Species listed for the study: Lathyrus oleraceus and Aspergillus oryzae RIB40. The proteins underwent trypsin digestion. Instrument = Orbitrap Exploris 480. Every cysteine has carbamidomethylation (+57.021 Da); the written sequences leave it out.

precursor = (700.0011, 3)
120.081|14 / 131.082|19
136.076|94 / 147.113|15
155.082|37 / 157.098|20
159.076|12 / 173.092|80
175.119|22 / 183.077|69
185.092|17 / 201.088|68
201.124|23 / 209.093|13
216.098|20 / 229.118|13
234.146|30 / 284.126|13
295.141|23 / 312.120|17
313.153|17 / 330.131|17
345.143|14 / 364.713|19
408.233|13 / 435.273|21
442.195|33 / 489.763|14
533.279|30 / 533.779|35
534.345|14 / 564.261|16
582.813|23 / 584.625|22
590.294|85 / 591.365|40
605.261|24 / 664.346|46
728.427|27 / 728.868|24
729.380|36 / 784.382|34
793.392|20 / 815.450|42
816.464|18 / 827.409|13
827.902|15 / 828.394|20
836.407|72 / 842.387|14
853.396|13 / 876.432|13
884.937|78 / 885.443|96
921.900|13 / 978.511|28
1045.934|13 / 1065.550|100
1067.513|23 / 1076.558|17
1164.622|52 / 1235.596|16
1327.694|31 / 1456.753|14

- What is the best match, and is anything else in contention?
  EAEPSQEYVSYSHGVFLR, 99%

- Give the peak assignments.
  120.081 immonium F | 136.076 immonium Y | 157.098 int. GV | 173.092 a2 | 175.119 y1 | 183.077 b2-H2O | 185.092 int. PS | 201.088 b2 | 216.098 int. SQ | 295.141 int. PSQ-H2O | 312.120 b3-H2O | 313.153 int. PSQ | 330.131 b3 | 345.143 int. SQE | 364.713 y6++ | 408.233 y7++ | 435.273 y3 | 442.195 int. EPSQ | 489.763 y8++ | 533.279 y9++ | 533.779 y9++ isotope | 534.345 y4 | 582.813 y10++ | 590.294 y15+++ | 591.365 y5 | 605.261 int. PSQEY | 664.346 y11++ | 728.427 y6 | 728.868 y12++ | 784.382 y13-NH3++ | 815.450 y7 | 827.409 y14-H2O++ | 827.902 y14-NH3++ | 836.407 y14++ | 876.432 y15-NH3++ | 884.937 y15++ | 885.443 y15++ isotope | 978.511 y8 | 1065.550 y9 | 1164.622 y10 | 1327.694 y11